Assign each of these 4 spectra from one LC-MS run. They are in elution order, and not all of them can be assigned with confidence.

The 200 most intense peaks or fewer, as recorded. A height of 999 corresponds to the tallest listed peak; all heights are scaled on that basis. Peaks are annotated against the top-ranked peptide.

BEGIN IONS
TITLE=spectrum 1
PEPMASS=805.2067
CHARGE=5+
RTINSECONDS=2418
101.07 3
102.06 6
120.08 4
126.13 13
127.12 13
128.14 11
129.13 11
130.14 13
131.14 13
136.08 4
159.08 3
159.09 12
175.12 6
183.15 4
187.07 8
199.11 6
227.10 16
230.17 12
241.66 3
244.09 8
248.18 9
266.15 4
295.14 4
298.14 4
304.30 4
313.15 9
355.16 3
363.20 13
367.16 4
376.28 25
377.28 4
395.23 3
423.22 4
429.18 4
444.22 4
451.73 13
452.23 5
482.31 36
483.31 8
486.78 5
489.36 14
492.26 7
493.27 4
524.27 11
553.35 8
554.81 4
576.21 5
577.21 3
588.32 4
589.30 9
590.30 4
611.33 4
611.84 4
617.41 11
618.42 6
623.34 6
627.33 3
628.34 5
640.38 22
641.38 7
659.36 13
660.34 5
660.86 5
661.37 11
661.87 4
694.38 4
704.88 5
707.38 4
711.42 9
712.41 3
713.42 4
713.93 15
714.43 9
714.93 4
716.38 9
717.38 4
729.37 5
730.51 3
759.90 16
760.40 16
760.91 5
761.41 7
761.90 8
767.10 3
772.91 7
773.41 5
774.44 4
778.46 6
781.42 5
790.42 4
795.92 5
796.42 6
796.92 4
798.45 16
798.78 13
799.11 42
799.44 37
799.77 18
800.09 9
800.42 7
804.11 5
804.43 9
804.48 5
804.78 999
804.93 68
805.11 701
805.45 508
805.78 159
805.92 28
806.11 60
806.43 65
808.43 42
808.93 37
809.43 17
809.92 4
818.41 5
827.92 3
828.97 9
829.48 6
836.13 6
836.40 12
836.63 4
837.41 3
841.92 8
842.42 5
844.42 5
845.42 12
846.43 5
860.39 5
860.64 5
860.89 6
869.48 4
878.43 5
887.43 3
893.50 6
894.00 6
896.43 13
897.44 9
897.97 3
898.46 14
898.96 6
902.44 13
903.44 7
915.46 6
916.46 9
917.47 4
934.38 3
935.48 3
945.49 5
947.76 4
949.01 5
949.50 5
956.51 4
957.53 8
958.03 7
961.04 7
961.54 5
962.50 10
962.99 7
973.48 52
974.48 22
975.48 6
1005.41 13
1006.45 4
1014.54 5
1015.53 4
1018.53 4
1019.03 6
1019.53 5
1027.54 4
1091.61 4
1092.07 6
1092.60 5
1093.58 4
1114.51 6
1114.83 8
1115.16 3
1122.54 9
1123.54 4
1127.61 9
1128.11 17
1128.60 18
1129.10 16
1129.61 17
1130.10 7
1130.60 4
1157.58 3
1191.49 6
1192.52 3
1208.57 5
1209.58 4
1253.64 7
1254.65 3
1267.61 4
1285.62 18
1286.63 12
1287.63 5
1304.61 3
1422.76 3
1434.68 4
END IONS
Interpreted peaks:
* 175.12 = y(1)
* 482.31 = y(4)
* 241.66 = y(4)++
* 553.35 = y(5)
* 640.38 = y(6)
* 711.42 = y(7)
* 798.45 = y(8)
* 869.48 = y(9)
* 956.51 = y(10)
* 1027.54 = y(11)
* 1253.64 = y(13)
* 627.33 = y(13)++
* 759.90 = y(16)++
* 808.43 = y(17)++
* 588.32 = b(4)
* 659.36 = b(5)
* 716.38 = b(6)
* 845.42 = b(7)
* 902.44 = b(8)
* 973.48 = b(9)
* 1157.58 = b(11)
* 1285.62 = b(12)
* 781.42 = y(8)-NH3
* 1267.61 = b(12)-H2O
* 945.49 = a(9)
* 244.09 = internal-GEG
* 266.15 = internal-PPA
* 295.14 = internal-PSQ-H2O
* 298.14 = internal-APE
* 313.15 = internal-PSQ
* 355.16 = internal-EGAP
* 363.20 = internal-PPPA
* 395.23 = internal-PPTV
* 524.27 = internal-PPTVE
* 623.34 = internal-PPTVEV
* 101.07 = imm Q
* 102.06 = imm E
* 230.17 = cleaved tag
* 126.13 = tag reporter
* 127.12 = tag reporter
* 128.14 = tag reporter
* 129.13 = tag reporter
* 130.14 = tag reporter
* 131.14 = tag reporter
* 483.31 = y(4) 13C
* 641.38 = y(6) 13C
* 760.40 = y(16)++ 13C
* 760.91 = y(16)++ 13C2
* 761.41 = y(16)++ 13C3
* 808.93 = y(17)++ 13C
* 809.43 = y(17)++ 13C2
* 809.92 = y(17)++ 13C3
* 903.44 = b(8) 13C
* 974.48 = b(9) 13C
* 975.48 = b(9) 13C2
* 1254.65 = y(13) 13C
* 1286.63 = b(12) 13C
* 1287.63 = b(12) 13C2
Candidate: (+229.16)-AETGAGEGAPSQPPTVEVASDPQPPPAPEASASASAPPLR via the M+1 peak - 0.85 / other - 0.15

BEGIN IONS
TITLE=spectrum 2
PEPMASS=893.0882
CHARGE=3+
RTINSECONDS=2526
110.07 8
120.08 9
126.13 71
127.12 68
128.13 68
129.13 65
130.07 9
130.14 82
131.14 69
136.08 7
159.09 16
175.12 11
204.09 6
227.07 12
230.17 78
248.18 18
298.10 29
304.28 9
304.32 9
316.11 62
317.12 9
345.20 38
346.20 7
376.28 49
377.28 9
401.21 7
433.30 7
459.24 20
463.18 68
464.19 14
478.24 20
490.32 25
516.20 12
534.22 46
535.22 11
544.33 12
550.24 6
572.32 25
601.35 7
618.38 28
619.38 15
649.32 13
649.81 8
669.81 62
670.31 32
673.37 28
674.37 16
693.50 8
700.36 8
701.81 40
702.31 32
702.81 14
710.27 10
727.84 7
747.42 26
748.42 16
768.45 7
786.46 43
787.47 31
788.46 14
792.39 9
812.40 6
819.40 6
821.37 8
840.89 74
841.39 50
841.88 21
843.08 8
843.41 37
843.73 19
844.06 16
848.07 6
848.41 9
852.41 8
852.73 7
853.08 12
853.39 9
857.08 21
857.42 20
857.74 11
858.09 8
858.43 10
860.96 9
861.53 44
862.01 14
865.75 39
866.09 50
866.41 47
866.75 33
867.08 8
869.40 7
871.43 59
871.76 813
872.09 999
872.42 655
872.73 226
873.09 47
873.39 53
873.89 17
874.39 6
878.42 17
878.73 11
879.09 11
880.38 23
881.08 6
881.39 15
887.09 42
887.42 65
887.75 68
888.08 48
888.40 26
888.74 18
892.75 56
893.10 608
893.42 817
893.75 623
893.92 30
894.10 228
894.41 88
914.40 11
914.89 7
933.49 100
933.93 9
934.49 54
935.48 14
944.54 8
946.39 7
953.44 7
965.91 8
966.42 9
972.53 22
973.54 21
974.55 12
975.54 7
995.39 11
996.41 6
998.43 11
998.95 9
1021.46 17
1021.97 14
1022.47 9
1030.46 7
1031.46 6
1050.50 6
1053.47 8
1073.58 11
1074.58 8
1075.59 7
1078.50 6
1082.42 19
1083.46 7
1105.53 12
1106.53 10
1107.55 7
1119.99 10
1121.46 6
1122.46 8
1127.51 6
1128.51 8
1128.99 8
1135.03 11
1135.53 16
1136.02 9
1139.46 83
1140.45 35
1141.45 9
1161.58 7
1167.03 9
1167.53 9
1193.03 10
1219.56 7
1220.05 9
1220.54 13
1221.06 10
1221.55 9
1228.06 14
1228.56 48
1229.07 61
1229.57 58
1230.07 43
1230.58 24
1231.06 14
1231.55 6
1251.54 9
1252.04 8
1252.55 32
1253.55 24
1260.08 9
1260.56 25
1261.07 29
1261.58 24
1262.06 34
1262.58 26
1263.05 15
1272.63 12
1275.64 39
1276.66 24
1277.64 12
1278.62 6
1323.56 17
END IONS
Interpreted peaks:
* 376.28 = y(1)
* 490.32 = y(2)
* 618.38 = y(3)
* 747.42 = y(4)
* 933.49 = y(6)
* 1127.51 = y(8)
* 701.81 = y(10)++
* 1053.47 = y(16)++
* 1167.03 = y(18)++
* 345.20 = b(1)
* 459.24 = b(2)
* 572.32 = b(3)
* 673.37 = b(4)
* 786.46 = b(5)
* 972.53 = b(6)
* 1073.58 = b(7)
* 1275.64 = b(9)
* 601.35 = y(3)-NH3
* 669.81 = y(10)-CH4SO++
* 1135.03 = y(18)-CH4SO++
* 768.45 = b(5)-H2O
* 544.33 = a(3)
* 944.54 = a(6)
* 871.76 = parent-CH4SO+++
* 887.09 = parent-H2O+++
* 159.09 = imm W
* 230.17 = cleaved tag
* 126.13 = tag reporter
* 127.12 = tag reporter
* 128.13 = tag reporter
* 129.13 = tag reporter
* 130.14 = tag reporter
* 131.14 = tag reporter
* 346.20 = b(1) 13C
* 377.28 = y(1) 13C
* 619.38 = y(3) 13C
* 670.31 = y(10)-CH4SO++ 13C
* 674.37 = b(4) 13C
* 702.31 = y(10)++ 13C
* 702.81 = y(10)++ 13C2
* 748.42 = y(4) 13C
* 787.47 = b(5) 13C
* 872.09 = parent-CH4SO+++ 13C
* 872.42 = parent-CH4SO+++ 13C2
* 934.49 = y(6) 13C
* 935.48 = y(6) 13C2
* 1074.58 = b(7) 13C
* 1075.59 = b(7) 13C2
* 1128.51 = y(8) 13C
* 1135.53 = y(18)-CH4SO++ 13C
* 1167.53 = y(18)++ 13C
Candidate: (+229.16)-DNLTLWTSDM(+15.99)QGDGEEQNK(+229.16) + a sodium ion in place of a proton (+21.982 Da) (site open) - 0.90

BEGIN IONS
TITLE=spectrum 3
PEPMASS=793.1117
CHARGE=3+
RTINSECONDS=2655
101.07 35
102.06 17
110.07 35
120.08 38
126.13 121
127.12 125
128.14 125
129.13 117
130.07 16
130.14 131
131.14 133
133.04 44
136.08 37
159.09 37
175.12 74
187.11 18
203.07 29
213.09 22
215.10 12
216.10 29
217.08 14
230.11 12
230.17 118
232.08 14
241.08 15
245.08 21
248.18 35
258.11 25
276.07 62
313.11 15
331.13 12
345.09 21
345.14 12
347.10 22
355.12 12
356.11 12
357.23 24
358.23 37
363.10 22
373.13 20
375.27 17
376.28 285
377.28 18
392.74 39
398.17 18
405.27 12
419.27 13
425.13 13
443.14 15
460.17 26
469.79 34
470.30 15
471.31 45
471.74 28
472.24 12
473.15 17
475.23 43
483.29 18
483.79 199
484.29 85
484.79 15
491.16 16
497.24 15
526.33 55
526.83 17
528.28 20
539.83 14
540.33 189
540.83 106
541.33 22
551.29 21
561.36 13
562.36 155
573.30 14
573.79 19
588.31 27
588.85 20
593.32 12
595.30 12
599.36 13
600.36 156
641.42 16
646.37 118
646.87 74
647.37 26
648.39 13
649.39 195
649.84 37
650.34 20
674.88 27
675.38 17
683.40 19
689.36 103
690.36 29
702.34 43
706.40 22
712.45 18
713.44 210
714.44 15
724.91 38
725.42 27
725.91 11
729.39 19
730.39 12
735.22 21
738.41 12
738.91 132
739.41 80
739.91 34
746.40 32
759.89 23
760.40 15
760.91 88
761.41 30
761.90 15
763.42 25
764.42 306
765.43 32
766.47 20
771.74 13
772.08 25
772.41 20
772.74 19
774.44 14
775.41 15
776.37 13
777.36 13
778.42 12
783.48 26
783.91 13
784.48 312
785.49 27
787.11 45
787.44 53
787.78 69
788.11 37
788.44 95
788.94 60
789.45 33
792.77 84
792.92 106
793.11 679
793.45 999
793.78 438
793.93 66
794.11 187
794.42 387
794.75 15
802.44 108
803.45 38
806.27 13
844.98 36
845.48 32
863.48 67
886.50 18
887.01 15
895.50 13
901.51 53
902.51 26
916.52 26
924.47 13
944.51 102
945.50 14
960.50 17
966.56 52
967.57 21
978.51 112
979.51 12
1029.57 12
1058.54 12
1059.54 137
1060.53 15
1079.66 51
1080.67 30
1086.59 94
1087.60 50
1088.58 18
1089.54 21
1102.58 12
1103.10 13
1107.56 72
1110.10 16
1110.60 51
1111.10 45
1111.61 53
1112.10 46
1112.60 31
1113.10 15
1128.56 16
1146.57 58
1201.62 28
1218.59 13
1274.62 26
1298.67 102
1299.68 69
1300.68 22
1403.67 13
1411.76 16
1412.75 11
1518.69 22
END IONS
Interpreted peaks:
* 175.12 = y(1)
* 475.23 = y(4)
* 588.31 = y(5)
* 689.36 = y(6)
* 802.44 = y(7)
* 901.51 = y(8)
* 1029.57 = y(9)
* 1086.59 = y(10)
* 1201.62 = y(11)
* 1298.67 = y(12)
* 649.84 = y(12)++
* 1411.76 = y(13)
* 419.27 = b(3)++
* 966.56 = b(4)
* 483.79 = b(4)++
* 1079.66 = b(5)
* 540.33 = b(5)++
* 588.85 = b(6)++
* 646.37 = b(7)++
* 674.88 = b(8)++
* 738.91 = b(9)++
* 788.44 = b(10)++
* 844.98 = b(11)++
* 895.50 = b(12)++
* 886.50 = b(12)-H2O++
* 787.11 = parent-H2O+++
* 793.11 = parent+++
* 398.17 = internal-PDGQ
* 497.24 = internal-PDGQV
* 101.07 = imm Q
* 102.06 = imm E
* 136.08 = imm Y
* 230.17 = cleaved tag
* 126.13 = tag reporter
* 127.12 = tag reporter
* 128.14 = tag reporter
* 129.13 = tag reporter
* 130.14 = tag reporter
* 131.14 = tag reporter
* 484.29 = b(4)++ 13C
* 484.79 = b(4)++ 13C2
* 540.83 = b(5)++ 13C
* 541.33 = b(5)++ 13C2
* 646.87 = b(7)++ 13C
* 647.37 = b(7)++ 13C2
* 650.34 = y(12)++ 13C
* 675.38 = b(8)++ 13C
* 690.36 = y(6) 13C
* 739.41 = b(9)++ 13C
* 739.91 = b(9)++ 13C2
* 787.44 = parent-H2O+++ 13C
* 787.78 = parent-H2O+++ 13C2
* 788.11 = parent-H2O+++ 13C3
* 788.94 = b(10)++ 13C
* 793.45 = parent+++ 13C
* 793.78 = parent+++ 13C2
* 794.11 = parent+++ 13C3
* 803.45 = y(7) 13C
* 845.48 = b(11)++ 13C
* 887.01 = b(12)-H2O++ 13C
* 902.51 = y(8) 13C
* 967.57 = b(4) 13C
* 1080.67 = b(5) 13C
* 1087.60 = y(10) 13C
* 1299.68 = y(12) 13C
* 1300.68 = y(12) 13C2
* 1412.75 = y(13) 13C
Candidate: (+229.16)-K(+229.16)SYELPDGQVITIGNER - 0.99

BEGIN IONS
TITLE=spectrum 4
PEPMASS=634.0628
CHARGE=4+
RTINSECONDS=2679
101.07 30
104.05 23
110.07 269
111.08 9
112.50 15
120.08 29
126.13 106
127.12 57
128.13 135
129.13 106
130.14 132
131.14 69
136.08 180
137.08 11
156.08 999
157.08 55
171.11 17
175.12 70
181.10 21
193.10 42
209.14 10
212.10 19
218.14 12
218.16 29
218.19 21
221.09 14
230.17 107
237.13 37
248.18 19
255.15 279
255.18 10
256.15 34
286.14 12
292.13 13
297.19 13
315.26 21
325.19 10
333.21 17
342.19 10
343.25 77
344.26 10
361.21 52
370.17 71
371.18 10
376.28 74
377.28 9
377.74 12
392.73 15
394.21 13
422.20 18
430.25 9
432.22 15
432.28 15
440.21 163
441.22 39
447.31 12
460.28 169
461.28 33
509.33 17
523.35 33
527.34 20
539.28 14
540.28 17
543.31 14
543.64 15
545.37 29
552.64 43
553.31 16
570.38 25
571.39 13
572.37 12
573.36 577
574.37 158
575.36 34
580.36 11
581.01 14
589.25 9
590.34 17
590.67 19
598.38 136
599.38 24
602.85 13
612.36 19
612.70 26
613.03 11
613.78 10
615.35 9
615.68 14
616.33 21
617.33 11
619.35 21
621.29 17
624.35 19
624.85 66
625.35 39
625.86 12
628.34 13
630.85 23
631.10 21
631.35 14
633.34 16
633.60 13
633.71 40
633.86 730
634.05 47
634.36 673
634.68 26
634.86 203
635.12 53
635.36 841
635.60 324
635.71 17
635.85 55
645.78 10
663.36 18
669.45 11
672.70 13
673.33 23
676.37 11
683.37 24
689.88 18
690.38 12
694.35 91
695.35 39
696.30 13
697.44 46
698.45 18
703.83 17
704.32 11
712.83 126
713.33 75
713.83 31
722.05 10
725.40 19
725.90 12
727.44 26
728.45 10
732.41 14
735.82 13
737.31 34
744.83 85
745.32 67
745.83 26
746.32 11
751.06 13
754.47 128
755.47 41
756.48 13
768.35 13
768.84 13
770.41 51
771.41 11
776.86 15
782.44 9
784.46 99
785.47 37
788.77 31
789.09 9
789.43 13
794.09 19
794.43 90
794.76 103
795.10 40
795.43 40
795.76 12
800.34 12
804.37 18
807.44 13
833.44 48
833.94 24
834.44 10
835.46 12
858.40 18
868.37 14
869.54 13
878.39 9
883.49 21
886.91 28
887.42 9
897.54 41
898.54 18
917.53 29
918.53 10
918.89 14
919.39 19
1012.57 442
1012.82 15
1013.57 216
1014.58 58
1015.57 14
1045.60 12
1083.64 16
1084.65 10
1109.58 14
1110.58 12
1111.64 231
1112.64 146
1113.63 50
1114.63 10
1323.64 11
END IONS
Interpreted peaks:
* 175.12 = y(1)
* 432.22 = y(3)
* 737.31 = y(6)
* 868.37 = y(7)
* 645.78 = y(11)++
* 696.30 = y(12)++
* 744.83 = y(13)++
* 918.89 = y(16)++
* 343.25 = b(1)
* 527.34 = b(3)
* 598.38 = b(4)
* 697.44 = b(5)
* 754.47 = b(6)
* 917.53 = b(7)
* 1045.60 = b(8)
* 673.33 = y(6)-CH4SO
* 804.37 = y(7)-CH4SO
* 613.78 = y(11)-CH4SO++
* 712.83 = y(13)-CH4SO++
* 735.82 = y(13)-H2O++
* 800.34 = y(14)-NH3++
* 509.33 = b(3)-H2O
* 580.36 = b(4)-H2O
* 315.26 = a(1)
* 570.38 = a(4)
* 669.45 = a(5)
* 101.07 = imm Q
* 104.05 = imm M
* 136.08 = imm Y
* 230.17 = cleaved tag
* 126.13 = tag reporter
* 127.12 = tag reporter
* 128.13 = tag reporter
* 129.13 = tag reporter
* 130.14 = tag reporter
* 131.14 = tag reporter
* 137.08 = imm Y 13C
* 344.26 = b(1) 13C
* 571.39 = a(4) 13C
* 599.38 = b(4) 13C
* 698.45 = b(5) 13C
* 713.33 = y(13)-CH4SO++ 13C
* 713.83 = y(13)-CH4SO++ 13C2
* 745.32 = y(13)++ 13C
* 745.83 = y(13)++ 13C2
* 755.47 = b(6) 13C
* 756.48 = b(6) 13C2
* 918.53 = b(7) 13C
* 919.39 = y(16)++ 13C
Candidate: (+229.16)-IPSAVGYQPTLATDMGTM(+15.99)QER with a sodium ion in place of a proton (+21.982 Da) (unlocalised) - 0.30 / (+229.16)-IPSAVGYQPTLATDM(+15.99)GTMQER plus a sodium ion in place of a proton (+21.982 Da), site not determined - 0.10 / other - 0.60
Same sequence; the site is what is uncertain.

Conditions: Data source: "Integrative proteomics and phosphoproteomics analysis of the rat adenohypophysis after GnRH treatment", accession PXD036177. In terms of species, the sample is from Rattus norvegicus. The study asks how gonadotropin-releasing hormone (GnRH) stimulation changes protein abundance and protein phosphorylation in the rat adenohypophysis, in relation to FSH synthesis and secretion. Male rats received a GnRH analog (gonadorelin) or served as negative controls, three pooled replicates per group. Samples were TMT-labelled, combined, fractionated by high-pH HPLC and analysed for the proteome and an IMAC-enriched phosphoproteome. Recorded for this sample: material: adenohypophysis; multiplexed conditions: negative control and GnRH (gonadorelin) treated. Proteolysis was carried out with trypsin. Data were collected with HCD fragmentation on Q Exactive HF.